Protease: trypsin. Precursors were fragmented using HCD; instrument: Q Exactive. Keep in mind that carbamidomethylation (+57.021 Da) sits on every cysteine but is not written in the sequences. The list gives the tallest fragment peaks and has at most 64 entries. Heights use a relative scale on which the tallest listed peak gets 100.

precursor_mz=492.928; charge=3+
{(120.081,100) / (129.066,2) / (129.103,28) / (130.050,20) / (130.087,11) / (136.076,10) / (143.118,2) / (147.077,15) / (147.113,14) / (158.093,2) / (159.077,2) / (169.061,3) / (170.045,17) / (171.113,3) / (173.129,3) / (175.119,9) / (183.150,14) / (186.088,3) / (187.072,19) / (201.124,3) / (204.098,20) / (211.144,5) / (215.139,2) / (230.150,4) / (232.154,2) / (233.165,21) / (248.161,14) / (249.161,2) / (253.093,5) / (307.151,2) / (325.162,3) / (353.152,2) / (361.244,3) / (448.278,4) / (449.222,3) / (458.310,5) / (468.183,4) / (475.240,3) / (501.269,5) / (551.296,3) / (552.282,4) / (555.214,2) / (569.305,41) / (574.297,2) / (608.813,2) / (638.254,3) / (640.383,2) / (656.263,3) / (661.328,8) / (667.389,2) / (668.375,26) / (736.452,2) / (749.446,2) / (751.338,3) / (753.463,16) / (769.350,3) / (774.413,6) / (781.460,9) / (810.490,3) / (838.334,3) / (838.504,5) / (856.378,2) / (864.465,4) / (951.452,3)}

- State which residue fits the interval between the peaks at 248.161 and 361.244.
  It works out to 113.083, which fits leucine or isoleucine (L/I) (residue mass 113.084).

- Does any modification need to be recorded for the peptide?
  Nope.

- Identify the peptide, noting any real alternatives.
  FLGGTHDSTISLTK, probability 99%

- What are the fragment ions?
  imm F = 120.081; y1-H2O = 129.103; y1-NH3 = 130.087; y1 = 147.113; y2-H2O = 230.150; a2 = 233.165; y2 = 248.161; y3 = 361.244; y4 = 448.278; y9++ = 501.269; y12++ = 608.813; y7 = 749.446; y8 = 864.465